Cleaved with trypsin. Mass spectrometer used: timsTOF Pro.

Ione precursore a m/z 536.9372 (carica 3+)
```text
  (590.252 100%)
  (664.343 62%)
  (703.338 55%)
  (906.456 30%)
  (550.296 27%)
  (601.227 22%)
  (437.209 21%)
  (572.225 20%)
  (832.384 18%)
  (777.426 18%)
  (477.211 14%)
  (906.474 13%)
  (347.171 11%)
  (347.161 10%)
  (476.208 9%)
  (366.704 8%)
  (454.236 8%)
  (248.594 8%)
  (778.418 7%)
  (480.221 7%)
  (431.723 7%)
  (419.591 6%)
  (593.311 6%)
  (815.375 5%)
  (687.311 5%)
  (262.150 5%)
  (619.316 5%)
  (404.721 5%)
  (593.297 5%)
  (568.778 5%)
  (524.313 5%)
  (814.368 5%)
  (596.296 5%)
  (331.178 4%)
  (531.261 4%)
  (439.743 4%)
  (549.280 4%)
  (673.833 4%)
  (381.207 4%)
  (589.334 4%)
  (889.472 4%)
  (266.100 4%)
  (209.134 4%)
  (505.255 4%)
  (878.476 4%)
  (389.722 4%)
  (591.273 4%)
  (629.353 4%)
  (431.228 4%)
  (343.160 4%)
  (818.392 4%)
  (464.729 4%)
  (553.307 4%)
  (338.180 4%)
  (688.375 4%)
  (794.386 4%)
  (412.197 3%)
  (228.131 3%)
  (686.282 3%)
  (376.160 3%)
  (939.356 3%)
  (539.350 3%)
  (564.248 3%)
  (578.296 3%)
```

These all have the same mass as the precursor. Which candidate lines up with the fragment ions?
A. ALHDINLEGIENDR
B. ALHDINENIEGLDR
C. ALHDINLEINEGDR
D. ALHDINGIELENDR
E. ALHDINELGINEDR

C

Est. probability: 99%
Assignments: 343.160 (int. DIN), 347.171 (y3), 437.209 (b4), 464.729 (y8-NH3++), 476.208 (y4), 480.221 (int. HDIN), 531.261 (precursor-NH3+++), 550.296 (b5), 578.296 (y10-NH3++), 590.252 (y5), 664.343 (b6), 703.338 (y6), 777.426 (b7), 814.368 (y7-H2O), 832.384 (y7), 878.476 (a8), 906.474 (b8)